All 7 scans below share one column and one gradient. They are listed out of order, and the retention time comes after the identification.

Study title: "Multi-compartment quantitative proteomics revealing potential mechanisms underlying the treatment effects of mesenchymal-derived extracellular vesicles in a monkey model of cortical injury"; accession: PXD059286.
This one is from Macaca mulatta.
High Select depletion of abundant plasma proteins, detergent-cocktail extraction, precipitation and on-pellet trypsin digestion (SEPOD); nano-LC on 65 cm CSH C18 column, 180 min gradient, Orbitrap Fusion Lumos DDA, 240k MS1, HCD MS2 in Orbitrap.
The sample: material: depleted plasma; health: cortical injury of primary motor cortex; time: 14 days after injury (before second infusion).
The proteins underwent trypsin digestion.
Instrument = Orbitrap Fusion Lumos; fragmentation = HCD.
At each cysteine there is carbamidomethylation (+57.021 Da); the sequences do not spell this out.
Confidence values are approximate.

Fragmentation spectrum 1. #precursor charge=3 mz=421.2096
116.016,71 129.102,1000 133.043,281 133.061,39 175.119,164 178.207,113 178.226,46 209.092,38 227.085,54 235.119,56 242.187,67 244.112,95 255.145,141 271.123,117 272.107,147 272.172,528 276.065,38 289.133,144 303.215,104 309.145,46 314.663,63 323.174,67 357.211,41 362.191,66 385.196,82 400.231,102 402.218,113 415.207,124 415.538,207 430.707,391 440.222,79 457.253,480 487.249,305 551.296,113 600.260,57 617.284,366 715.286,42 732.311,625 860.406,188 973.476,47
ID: CKIKDCGQPR
Estimated probability: 99%
Other possibilities: none in contention
Interpreted peaks:
a1	133.043
y1	175.119
KI internal	242.187
y2-NH3	255.145
b2-H2O	271.123
b2-NH3	272.107
y2	272.172
DC internal	276.065
b2	289.133
y5 2+	309.145
b5-NH3 2+	314.663
b5 2+	323.174
IKD internal	357.211
y3	400.231
b3	402.218
precursor-H2O 3+	415.207
precursor-NH3 3+	415.538
y7 2+	430.707
y4-NH3	440.222
y4	457.253
y8 2+	487.249
y9 2+	551.296
y5-NH3	600.260
y5	617.284
y6-NH3	715.286
y6	732.311
y7	860.406
tR = 19.3 min

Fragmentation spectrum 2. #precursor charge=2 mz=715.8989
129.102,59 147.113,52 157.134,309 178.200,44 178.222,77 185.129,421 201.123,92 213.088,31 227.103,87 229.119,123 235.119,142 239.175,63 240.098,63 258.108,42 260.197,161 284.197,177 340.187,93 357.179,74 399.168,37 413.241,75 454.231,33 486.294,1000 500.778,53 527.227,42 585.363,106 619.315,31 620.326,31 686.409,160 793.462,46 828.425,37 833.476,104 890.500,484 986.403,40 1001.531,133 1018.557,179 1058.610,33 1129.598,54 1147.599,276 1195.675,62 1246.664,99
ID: ALVEQGFTVPEIK
Estimated probability: 99%
Other possibilities: none in contention
Interpreted peaks:
y1-H2O	129.102
y1	147.113
a2	157.134
b2	185.129
TV internal	201.123
PE internal	227.103
VE internal	229.119
EQ-H2O internal	240.098
EQ internal	258.108
y2	260.197
b3	284.197
PEI internal	340.187
VEQ internal	357.179
b4	413.241
y4	486.294
y9-H2O 2+	500.778
y5	585.363
y6	686.409
b8-H2O	828.425
y7	833.476
y8	890.500
y9-NH3	1001.531
y9	1018.557
y10-H2O	1129.598
y10	1147.599
y11	1246.664
tR = 99.3 min

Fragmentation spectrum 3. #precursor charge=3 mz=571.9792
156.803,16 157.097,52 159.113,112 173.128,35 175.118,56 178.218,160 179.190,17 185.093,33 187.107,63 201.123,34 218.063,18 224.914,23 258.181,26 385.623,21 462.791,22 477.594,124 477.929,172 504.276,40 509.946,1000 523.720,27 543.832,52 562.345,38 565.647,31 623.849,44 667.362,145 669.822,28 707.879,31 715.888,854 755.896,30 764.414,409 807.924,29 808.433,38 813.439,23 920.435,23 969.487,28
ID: VSPPSCPPHRLPTLR
Estimated probability: 99%
Other possibilities: none in contention
Interpreted peaks:
SP-CO internal	157.097
a2	159.113
y1	175.118
SP internal	185.093
b2	187.107
y12 3+	477.594
y12 3+ iso1	477.929
y13 3+	509.946
y9 2+	543.832
y10 2+	623.849
y11 2+	667.362
y12 2+	715.888
y13-NH3 2+	755.896
y13 2+	764.414
y14 2+	807.924
y14 2+ iso1	808.433
tR = 44.7 min

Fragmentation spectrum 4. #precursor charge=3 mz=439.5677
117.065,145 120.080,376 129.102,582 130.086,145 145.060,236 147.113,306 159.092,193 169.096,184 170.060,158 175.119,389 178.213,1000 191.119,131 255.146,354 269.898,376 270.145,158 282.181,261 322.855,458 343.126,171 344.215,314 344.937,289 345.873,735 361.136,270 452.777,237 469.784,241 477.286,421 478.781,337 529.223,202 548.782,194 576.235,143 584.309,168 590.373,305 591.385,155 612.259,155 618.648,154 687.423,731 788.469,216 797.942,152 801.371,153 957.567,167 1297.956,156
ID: SGTDPATPLAMKK
Estimated probability: 99%
Other possibilities: none in contention
Interpreted peaks:
a2	117.065
y1-H2O	129.102
y1-NH3	130.086
b2	145.060
y1	147.113
PAT internal	270.145
PLA internal	282.181
b4-H2O	343.126
y6 2+	344.215
b4	361.136
y9-H2O 2+	469.784
y4	477.286
y9 2+	478.781
b6	529.223
y5	590.373
b7-H2O	612.259
y6	687.423
y7	788.469
tR = 32.8 min

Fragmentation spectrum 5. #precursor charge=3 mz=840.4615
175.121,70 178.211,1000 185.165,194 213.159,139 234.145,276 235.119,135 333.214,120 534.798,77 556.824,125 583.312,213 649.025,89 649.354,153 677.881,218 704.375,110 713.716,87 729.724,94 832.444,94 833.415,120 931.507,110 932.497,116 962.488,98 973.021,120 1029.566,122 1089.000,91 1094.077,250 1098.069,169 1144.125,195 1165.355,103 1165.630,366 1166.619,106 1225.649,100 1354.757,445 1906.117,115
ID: VILGAHREVHLEPHVQEIEVSK
Estimated probability: 99%
Other possibilities: none in contention
Interpreted peaks:
a2	185.165
b2	213.159
y2	234.145
PH internal	235.119
y3	333.214
b10 2+	556.824
y10 2+	583.312
b12 2+	677.881
y6	704.375
y7	832.444
y8	931.507
b17 2+	973.021
b18 2+	1029.566
b19 2+	1094.077
y10	1165.630
b12	1354.757
tR = 55.1 min

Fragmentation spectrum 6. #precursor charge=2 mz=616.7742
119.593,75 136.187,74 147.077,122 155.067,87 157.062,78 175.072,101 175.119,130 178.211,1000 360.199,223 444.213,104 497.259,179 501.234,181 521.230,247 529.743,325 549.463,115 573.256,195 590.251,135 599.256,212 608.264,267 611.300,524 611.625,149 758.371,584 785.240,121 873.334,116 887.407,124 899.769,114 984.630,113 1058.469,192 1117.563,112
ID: SSGNEFNHNAR
Estimated probability: 99%
Other possibilities: none in contention
Interpreted peaks:
a2	147.077
b2-H2O	157.062
b2	175.072
y1	175.119
y3	360.199
y7 2+	444.213
y4	497.259
y8 2+	501.234
y9-NH3 2+	521.230
y9 2+	529.743
y10 2+	573.256
precursor-NH3 2+	608.264
y5	611.300
y6	758.371
b8	873.334
y7	887.407
y9	1058.469
tR = 21.3 min

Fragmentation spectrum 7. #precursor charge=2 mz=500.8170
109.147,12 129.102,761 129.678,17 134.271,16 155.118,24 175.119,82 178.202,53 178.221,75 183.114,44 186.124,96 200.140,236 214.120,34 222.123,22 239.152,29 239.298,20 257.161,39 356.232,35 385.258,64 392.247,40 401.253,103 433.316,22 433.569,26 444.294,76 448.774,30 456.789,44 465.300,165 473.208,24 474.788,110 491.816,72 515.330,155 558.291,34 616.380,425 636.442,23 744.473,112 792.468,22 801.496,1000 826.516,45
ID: AKGKTAGLVR
Estimated probability: 99%
Other possibilities: none in contention
Interpreted peaks:
y1	175.119
b2-NH3	183.114
KG internal	186.124
b2	200.140
b3-H2O	239.152
b3	257.161
b4	385.258
y8-H2O 2+	392.247
y8 2+	401.253
y4	444.294
y9-NH3 2+	456.789
y9 2+	465.300
precursor-H2O 2+	491.816
y5	515.330
y6	616.380
y7	744.473
y8	801.496
b9	826.516
tR = 21.8 min